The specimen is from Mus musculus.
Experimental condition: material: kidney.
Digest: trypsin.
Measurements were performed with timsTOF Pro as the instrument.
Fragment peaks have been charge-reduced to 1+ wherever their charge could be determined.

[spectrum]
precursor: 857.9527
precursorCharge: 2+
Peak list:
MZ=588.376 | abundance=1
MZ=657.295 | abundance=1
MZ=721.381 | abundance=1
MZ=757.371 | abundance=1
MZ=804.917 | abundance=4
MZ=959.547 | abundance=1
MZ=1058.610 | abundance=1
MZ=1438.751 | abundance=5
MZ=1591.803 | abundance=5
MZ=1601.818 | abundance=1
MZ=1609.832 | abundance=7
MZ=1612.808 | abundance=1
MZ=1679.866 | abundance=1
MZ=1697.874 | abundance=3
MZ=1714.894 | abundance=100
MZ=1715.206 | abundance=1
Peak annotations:
ion	m/z
y4	588.376
y7 +EIE	959.547
y8 +V	1058.610
y11 +HNE	1438.751
y12 +Y	1601.818
b5	657.295
precursor	1714.894
Top hit: LYHNEVEIEK[+86.0368]LNK
How sure: outside chance
Close rivals: LYHNEVEIEKLNK[+86.0368] - outside chance
The peaks do not settle the modification site.
Measured neutral mass: 1713.891 Da